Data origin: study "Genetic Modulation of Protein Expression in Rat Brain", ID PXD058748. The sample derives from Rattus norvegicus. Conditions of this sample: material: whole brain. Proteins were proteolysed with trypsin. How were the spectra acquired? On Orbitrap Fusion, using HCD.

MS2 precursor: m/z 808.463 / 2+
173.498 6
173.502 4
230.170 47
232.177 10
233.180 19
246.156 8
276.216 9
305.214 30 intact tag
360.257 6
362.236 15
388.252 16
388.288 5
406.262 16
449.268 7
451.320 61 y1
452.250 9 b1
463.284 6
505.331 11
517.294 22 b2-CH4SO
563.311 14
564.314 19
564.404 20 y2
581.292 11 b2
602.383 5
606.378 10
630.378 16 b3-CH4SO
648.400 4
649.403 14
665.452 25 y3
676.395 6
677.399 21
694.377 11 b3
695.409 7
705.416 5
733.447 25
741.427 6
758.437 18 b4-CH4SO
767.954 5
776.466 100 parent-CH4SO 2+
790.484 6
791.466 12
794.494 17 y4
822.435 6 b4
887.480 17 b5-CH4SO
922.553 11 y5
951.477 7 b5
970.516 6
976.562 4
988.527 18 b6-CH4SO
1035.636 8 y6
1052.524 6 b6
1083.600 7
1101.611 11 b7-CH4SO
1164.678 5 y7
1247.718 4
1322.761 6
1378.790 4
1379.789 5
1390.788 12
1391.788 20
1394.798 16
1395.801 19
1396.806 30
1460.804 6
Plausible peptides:
1) (tmtpro)-M(ox)ELQETIK(tmtpro) - 0.99
Elemental formula: C58[13C]14H124N12[15N]4O22S; Theoretical neutral mass: 1614.9148 Da; Bond coverage: 7 of 7; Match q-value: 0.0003; Source protein: NADH dehydrogenase [ubiquinone] 1 alpha subcomplex subunit 6 (Ndufa6, D4A3V2); Organism: Rattus norvegicus; Order not fixed by the main ion series: none